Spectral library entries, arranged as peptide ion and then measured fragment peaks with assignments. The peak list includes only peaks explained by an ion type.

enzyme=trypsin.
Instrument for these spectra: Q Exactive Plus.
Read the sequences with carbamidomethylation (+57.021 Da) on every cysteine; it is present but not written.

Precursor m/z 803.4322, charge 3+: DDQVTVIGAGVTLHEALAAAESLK
1. mz=1951.084 | height=999 | label=y20
2. mz=1750.968 | height=864 | label=y18
3. mz=1637.890 | height=685 | label=y17
4. mz=1850.038 | height=351 | label=y19
5. mz=2050.158 | height=266 | label=y21
6. mz=359.120 | height=252 | label=b3
7. mz=1139.606 | height=240 | label=y11
8. mz=1353.739 | height=143 | label=y13
9. mz=541.225 | height=101 | label=b5-H2O
10. mz=640.292 | height=100 | label=b6-H2O
11. mz=1580.850 | height=98 | label=y16
12. mz=1002.547 | height=85 | label=y10
13. mz=231.061 | height=80 | label=b2
14. mz=755.419 | height=76 | label=y15 2+
15. mz=458.189 | height=75 | label=b4
16. mz=976.046 | height=62 | label=y20 2+
17. mz=201.123 | height=56 | label=int VT
18. mz=1252.687 | height=52 | label=y12
19. mz=873.508 | height=49 | label=y9
20. mz=689.382 | height=24 | label=y7
21. mz=2160.199 | height=24 | label=y22-H2O
22. mz=618.345 | height=17 | label=y6
23. mz=559.235 | height=16 | label=b5
24. mz=347.228 | height=15 | label=y3
25. mz=771.384 | height=15 | label=b7
26. mz=658.303 | height=14 | label=b6
27. mz=173.128 | height=14 | label=int VT-CO
28. mz=1509.835 | height=14 | label=y15
29. mz=244.093 | height=12 | label=int DQ
30. mz=341.109 | height=11 | label=b3-H2O
31. mz=430.194 | height=10 | label=a4
32. mz=285.155 | height=10 | label=int GAGV
Confidence in the match: high, 99%

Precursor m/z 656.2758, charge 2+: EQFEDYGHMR
1. mz=1054.440 | height=999 | label=y8
2. mz=663.302 | height=731 | label=y5
3. mz=778.330 | height=575 | label=y6
4. mz=907.373 | height=523 | label=y7
5. mz=120.081 | height=494 | label=immonium F
6. mz=240.098 | height=477 | label=b2-H2O
7. mz=500.240 | height=397 | label=y4
8. mz=258.108 | height=309 | label=b2
9. mz=102.056 | height=184 | label=a1
10. mz=306.159 | height=173 | label=y2
11. mz=1311.541 | height=171 | label=parent
12. mz=387.166 | height=163 | label=b3-H2O
13. mz=889.362 | height=158 | label=y7-H2O
14. mz=175.119 | height=150 | label=y1
15. mz=277.118 | height=130 | label=int FE
16. mz=392.145 | height=128 | label=int FED
17. mz=443.219 | height=117 | label=y3
18. mz=241.082 | height=113 | label=b2-NH3
19. mz=136.076 | height=75 | label=immonium Y
20. mz=249.123 | height=73 | label=int FE-CO
21. mz=110.072 | height=53 | label=immonium H
22. mz=405.176 | height=42 | label=b3
23. mz=1037.420 | height=39 | label=y8-NH3
24. mz=1036.430 | height=35 | label=y8-H2O
25. mz=761.306 | height=32 | label=y6-NH3
26. mz=631.236 | height=30 | label=b5-H2O
27. mz=374.135 | height=30 | label=int FED-H2O
28. mz=1182.497 | height=30 | label=y9
29. mz=483.213 | height=27 | label=y4-NH3
30. mz=646.276 | height=24 | label=y5-NH3
31. mz=516.209 | height=21 | label=b4-H2O
32. mz=245.077 | height=21 | label=int ED
Confidence in the match: high, 99%

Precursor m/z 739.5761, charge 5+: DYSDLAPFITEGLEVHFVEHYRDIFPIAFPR
1. mz=3029.567 | height=999 | label=y25
2. mz=2672.361 | height=816 | label=y22
3. mz=2442.273 | height=470 | label=y20
4. mz=2785.445 | height=363 | label=y23
5. mz=2044.055 | height=319 | label=y16
6. mz=2571.316 | height=220 | label=y21
7. mz=1906.996 | height=200 | label=y15
8. mz=2932.516 | height=172 | label=y24
9. mz=2143.124 | height=164 | label=y17
10. mz=3100.604 | height=159 | label=y26
11. mz=2272.167 | height=141 | label=y18
12. mz=1759.926 | height=95 | label=y14
13. mz=2385.250 | height=75 | label=y19
14. mz=2553.296 | height=75 | label=y21-H2O
15. mz=316.150 | height=68 | label=int SDL
16. mz=279.097 | height=57 | label=b2
17. mz=1531.816 | height=48 | label=y12
18. mz=665.277 | height=48 | label=b6
19. mz=700.414 | height=46 | label=y6
20. mz=1660.857 | height=40 | label=y13
21. mz=490.278 | height=29 | label=y4
22. mz=2654.346 | height=26 | label=y22-H2O
23. mz=909.398 | height=25 | label=b8
24. mz=387.187 | height=25 | label=int SDLA
25. mz=481.157 | height=23 | label=b4
26. mz=594.241 | height=22 | label=b5
27. mz=647.266 | height=21 | label=b6-H2O
28. mz=3011.554 | height=21 | label=y25-H2O
29. mz=358.212 | height=20 | label=int PFI
30. mz=366.129 | height=20 | label=b3
31. mz=960.570 | height=18 | label=y8
32. mz=300.155 | height=16 | label=int DLA
33. mz=2768.431 | height=15 | label=y23-NH3
34. mz=1394.755 | height=14 | label=y11
35. mz=463.146 | height=12 | label=b4-H2O
36. mz=2027.032 | height=11 | label=y16-NH3
37. mz=566.246 | height=10 | label=a5
38. mz=588.303 | height=10 | label=int PFITE
39. mz=762.330 | height=10 | label=b7
Confidence in the match: high, 99%